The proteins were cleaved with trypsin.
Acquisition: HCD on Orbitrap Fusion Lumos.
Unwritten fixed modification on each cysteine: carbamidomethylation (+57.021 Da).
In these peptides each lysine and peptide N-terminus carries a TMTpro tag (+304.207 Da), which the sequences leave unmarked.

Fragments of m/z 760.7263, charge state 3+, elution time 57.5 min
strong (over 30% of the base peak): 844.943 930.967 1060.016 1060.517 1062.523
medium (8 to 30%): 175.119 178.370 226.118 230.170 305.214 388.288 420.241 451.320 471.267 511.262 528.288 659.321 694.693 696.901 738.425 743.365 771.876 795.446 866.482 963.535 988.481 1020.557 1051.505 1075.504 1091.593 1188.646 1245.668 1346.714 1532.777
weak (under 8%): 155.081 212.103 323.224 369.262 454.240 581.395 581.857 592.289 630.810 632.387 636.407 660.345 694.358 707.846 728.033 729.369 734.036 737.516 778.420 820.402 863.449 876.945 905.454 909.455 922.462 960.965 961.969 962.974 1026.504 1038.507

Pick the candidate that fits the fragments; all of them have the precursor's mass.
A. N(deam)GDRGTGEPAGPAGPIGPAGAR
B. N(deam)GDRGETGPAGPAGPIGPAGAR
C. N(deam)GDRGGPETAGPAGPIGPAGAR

B, namely N(deam)GDRGETGPAGPAGPIGPAGAR. How many b and y ions match? 23 for A, 25 for B and 22 for C.

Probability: 0.99
Fragment matches:
175.119 → y1 +R
471.267 → y5
528.288 → y6 +G
738.425 → y8 +PI
795.446 → y9 +G
866.482 → y10 +A
963.535 → y11 +P
1020.557 → y12 +G
1091.593 → y13 +A
1188.646 → y14 +P
1245.668 → y15 +G
1346.714 → y16 +T
1532.777 → y18 +GE
844.943 → y19^2 +R
930.967 → y21^2 +GD
420.241 → b1 +N(deam)
592.289 → b3 +GD
630.810 → b10^2
659.321 → b11^2 +G
707.846 → b12^2 +P
743.365 → b13^2 +A
771.876 → b14^2 +G
820.402 → b15^2 +P
876.945 → b16^2 +I
905.454 → b17^2 +G
454.240 → y5-17
511.262 → y6-17
778.420 → y9-17
922.462 → y21-17^2
1075.504 → b8-17
155.081 → internal GP
226.118 → internal GPA
305.214 → whole tag